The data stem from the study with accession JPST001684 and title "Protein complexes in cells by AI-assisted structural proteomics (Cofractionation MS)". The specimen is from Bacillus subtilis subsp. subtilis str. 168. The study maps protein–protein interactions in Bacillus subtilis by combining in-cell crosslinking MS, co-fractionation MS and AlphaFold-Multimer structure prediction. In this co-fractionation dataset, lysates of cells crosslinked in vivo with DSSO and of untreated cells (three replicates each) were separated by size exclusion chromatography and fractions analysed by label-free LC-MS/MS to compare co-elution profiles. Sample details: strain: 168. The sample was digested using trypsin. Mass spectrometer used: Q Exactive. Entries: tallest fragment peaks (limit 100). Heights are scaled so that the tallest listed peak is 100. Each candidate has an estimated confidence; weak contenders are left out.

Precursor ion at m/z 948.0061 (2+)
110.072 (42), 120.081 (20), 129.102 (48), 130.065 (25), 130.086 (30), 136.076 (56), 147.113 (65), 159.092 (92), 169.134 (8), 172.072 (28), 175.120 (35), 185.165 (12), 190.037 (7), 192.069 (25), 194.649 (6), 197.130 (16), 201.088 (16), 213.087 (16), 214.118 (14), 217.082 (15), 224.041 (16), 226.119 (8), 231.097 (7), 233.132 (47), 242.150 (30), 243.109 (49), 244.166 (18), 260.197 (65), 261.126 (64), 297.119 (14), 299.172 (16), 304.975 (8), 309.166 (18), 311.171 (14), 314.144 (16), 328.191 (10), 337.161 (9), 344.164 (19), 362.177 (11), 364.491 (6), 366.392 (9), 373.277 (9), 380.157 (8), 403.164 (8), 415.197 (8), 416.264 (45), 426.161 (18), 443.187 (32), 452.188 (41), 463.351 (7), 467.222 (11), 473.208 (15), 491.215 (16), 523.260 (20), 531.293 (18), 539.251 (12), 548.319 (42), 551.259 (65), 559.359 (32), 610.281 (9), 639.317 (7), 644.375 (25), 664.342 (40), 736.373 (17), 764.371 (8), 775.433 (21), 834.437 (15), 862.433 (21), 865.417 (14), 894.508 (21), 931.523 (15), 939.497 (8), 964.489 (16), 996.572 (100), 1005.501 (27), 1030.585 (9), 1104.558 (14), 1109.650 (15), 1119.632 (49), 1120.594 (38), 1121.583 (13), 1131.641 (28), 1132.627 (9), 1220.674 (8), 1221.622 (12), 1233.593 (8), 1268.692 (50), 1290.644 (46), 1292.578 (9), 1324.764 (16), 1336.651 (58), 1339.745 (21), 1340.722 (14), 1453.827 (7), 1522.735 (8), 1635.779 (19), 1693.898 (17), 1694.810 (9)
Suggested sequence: GNAAEIAHTVGVTDWLIK
ID confidence: 98%
Modified residues: none; Chemical formula: C85H135N23O26; Share of listed intensity explained: 38%; Backbone bonds with an ion: 15 of 17; Protein match: Hydroxyethylthiazole kinase (thiM, P39593); Taxon: Bacillus subtilis
Annotation:
147.113 → y1
260.197 → y2
373.277 → y3
559.359 → y4
775.433 → y6
931.523 → y8
1030.585 → y9
1131.641 → y10
1268.692 → y11
1339.745 → y12
172.072 → b2
243.109 → b3
314.144 → b4
443.187 → b5
764.371 → b8
865.417 → b9
964.489 → b10
1221.622 → b13
1336.651 → b14
1522.735 → b15
129.102 → y1-H2O
130.086 → y1-NH3
297.119 → b4-NH3
426.161 → b5-NH3
539.251 → b6-NH3
610.281 → b7-NH3
415.197 → a5
736.373 → a8
939.497 → precursor-NH3++
403.164 → internal TDW
110.072 → H immonium
159.092 → W immonium